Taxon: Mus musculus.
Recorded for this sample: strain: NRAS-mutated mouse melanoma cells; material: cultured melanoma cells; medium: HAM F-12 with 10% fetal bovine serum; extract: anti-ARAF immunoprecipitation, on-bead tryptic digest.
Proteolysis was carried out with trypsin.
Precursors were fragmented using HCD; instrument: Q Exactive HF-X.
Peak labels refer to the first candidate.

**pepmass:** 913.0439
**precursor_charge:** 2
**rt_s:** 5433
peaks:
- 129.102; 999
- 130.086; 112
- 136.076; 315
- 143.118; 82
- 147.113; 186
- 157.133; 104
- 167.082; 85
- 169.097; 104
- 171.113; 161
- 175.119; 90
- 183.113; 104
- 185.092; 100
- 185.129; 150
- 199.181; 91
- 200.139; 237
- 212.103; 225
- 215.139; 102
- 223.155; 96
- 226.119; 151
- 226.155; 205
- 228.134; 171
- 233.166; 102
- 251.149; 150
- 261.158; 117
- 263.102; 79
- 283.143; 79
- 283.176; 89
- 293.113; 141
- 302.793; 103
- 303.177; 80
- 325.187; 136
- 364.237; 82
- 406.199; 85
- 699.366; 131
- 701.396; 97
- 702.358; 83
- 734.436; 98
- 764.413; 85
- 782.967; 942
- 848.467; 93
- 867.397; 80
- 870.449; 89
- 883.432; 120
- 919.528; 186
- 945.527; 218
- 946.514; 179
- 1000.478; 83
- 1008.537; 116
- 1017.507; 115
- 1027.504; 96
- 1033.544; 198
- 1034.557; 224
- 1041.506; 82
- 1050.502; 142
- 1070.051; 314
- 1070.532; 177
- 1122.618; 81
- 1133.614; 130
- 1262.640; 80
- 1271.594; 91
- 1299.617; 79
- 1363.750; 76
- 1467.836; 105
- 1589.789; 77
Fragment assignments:
147.113  y1+
701.396  y6+
848.467  y7+
945.527  y8+
734.436  y13++
782.967  y14++
261.158  b2+
129.102  y1-H2O+
130.086  y1-NH3+
233.166  a2+
Peptide: LFPPAILKPFPLWTGK, 0.90
Elemental formula: C94H141N19O18; Calculated monoisotopic mass: 1824.0702 Da; Explained intensity: 30%; Protein match: DNA-directed RNA polymerase I subunit RPA1 (Polr1a, O35134); Species: Mus musculus; Neutral mass: 1824.073 Da